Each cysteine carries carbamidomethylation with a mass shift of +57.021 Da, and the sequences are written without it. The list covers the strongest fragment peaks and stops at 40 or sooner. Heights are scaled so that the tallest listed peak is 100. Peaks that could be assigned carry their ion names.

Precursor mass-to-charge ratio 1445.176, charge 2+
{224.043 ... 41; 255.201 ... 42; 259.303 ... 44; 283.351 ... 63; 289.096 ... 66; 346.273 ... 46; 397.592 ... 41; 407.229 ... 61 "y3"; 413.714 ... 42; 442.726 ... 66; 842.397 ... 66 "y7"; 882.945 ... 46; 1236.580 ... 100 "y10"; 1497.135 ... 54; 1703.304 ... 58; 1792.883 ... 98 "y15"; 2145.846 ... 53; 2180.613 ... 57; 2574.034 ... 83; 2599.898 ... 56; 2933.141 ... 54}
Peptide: LFACQQDFSPFNVVAWHGNYTPYK, 60%
Observed mass: 2888.337 Da

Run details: Sample from Dicentrarchus labrax. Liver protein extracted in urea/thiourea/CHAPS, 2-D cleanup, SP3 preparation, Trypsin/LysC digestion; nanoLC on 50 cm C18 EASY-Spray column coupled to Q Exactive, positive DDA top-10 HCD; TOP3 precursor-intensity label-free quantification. Sample conditions: material: liver; time: 85 days of feeding. Digestion of the proteins employed trypsin. Instrument: Q Exactive.